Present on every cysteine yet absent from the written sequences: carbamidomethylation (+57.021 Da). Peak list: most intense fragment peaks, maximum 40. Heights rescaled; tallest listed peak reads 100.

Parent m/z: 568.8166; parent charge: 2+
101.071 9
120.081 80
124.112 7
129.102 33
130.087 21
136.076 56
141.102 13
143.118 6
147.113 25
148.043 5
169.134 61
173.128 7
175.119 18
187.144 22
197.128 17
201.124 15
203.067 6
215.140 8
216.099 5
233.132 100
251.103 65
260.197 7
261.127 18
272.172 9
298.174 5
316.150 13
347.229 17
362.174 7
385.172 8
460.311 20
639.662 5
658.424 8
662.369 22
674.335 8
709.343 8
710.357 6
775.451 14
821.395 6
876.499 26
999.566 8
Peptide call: M(+15.99)ITISDLSLK
Confidence: high
Next best: none found
Chemical formula: C49H89N11O17S
Error: +2.4 ppm
Share of listed intensity explained: 44%
Cleavages seen: 7 of 9
Measured neutral mass: 1135.619 Da
Order not shown by the fragments: M1-I2, S5-D6
Assigned peaks:
ion	m/z
y1	147.113
y2	260.197
y3	347.229
y4	460.311
y6	662.369
y7	775.451
y8	876.499
b2	261.127
b3	362.174
y1-H2O	129.102
y1-NH3	130.087
b2-CH4SO	197.128
b3-CH4SO	298.174
a2	233.132
ISD internal	316.150

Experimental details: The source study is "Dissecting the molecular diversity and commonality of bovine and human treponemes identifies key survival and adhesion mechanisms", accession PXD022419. Sample conditions: organism: Treponema pedis; material: cell pellet. The digestion used trypsin. Source instrument: Q Exactive.